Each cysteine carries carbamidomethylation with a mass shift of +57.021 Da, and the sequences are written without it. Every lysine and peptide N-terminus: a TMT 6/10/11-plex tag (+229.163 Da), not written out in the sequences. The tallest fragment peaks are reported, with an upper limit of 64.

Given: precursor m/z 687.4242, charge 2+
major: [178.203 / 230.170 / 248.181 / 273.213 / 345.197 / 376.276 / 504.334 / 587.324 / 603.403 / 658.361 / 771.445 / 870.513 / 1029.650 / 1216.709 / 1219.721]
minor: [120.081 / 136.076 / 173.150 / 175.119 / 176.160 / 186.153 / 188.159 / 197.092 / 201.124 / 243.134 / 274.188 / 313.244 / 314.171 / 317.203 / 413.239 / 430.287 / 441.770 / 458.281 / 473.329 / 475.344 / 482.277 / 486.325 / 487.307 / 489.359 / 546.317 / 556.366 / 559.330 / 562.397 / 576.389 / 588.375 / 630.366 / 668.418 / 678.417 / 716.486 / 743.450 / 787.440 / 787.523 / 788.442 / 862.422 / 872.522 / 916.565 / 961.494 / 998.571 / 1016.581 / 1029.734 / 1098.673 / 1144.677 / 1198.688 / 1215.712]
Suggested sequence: N[+0.9840]LEAIVQK
Certainty: very strong
Modified residues: deamidation on N1 | Explained intensity: 67% | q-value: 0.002 | Source protein: NADP-dependent malic enzyme (Me1, P06801) | Protein's organism: Mus musculus | Observed mass: 1372.834 Da | Order taken from the database: none
Matched peaks: 376.28 -> y1; 504.33 -> y2; 603.40 -> y3; 716.49 -> y4; 787.52 -> y5; 916.57 -> y6; 1029.65 -> y7; 345.20 -> b1; 458.28 -> b2; 587.32 -> b3; 658.36 -> b4; 771.45 -> b5; 870.51 -> b6; 998.57 -> b7; 486.33 -> y2-H2O; 487.31 -> y2-NH3; 317.20 -> a1; 430.29 -> a2; 559.33 -> a3; 630.37 -> a4; 743.45 -> a5; 678.42 -> p-H2O++; 243.13 -> LE internal; 314.17 -> LEA internal; 413.24 -> EAIV internal; 230.17 -> tag ion

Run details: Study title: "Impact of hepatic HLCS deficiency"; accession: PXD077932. Source organism: Mus musculus. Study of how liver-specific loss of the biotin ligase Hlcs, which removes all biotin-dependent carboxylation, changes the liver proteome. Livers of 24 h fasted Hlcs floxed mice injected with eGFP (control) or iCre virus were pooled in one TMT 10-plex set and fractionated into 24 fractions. The proteins were cleaved with trypsin. Peptides were fragmented with HCD and the spectra were recorded on Orbitrap Fusion Lumos.